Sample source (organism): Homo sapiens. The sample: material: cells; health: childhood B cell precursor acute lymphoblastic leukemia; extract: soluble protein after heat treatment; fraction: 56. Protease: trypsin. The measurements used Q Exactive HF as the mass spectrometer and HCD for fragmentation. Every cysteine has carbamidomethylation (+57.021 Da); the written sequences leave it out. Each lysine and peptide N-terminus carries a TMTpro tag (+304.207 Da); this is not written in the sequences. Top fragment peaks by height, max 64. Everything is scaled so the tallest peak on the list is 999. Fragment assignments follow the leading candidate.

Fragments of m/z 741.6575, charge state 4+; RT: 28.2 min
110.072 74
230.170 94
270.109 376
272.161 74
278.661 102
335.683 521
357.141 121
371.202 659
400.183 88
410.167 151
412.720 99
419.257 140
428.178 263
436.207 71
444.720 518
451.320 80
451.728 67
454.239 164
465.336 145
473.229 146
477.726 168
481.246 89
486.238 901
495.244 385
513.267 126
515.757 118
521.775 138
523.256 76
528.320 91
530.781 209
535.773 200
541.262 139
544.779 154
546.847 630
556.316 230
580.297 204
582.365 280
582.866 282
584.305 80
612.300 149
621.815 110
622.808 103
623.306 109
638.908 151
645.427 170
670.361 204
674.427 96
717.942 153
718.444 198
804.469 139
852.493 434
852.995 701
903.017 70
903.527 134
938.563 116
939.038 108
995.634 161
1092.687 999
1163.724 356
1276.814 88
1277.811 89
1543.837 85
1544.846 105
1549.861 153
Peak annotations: 451.320 y_1 +K; 645.427 y_3 +PP; 995.634 y_6 +PPR; 1092.687 y_7 +P; 546.847 y_7++; 1163.724 y_8 +A; 582.365 y_8++; 1276.814 y_9 +I; 638.908 y_9++; 674.427 y_10++ +A; 717.942 y_11++ +S; 852.493 y_14++ +PGD; 903.017 y_15++ +T; 419.257 b_1 +N; 556.316 b_2 +H; 278.661 b_2++; 670.361 b_3 +N; 335.683 b_3++; 371.202 b_4++ +A; 444.720 b_5++ +M[Oxidation]; 495.244 b_6++ +T; 544.779 b_7++ +V; 580.297 b_8++ +A; 436.207 b_5-NH3++; 486.238 b_6-H2O++; 535.773 b_7-H2O++; 621.815 b_9-H2O++; 528.320 a_2; 270.109 internal PGD; 272.161 internal TVA; 357.141 internal PGDS; 428.178 internal PGDSA; 541.262 internal PGDSAI; 110.072 immonium H; 582.866 y_8++ isotope; 718.444 y_11++ isotope; 852.995 y_14++ isotope; 1277.811 y_9 isotope
First choice: NHNAM[Oxidation]TVATPGDSAIAPPPRPPK
Conf.: 0.99
Formula: C117[13C]14H213N33[15N]4O38S | Monoisotopic mass: 2962.5944 Da | Precursor mass error: +2.2 ppm | Matched intensity: 77% | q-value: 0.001 | Source protein: GRB2-associated-binding protein 2 (GAB2, Q9UQC2) | Observed mass: 2962.601 Da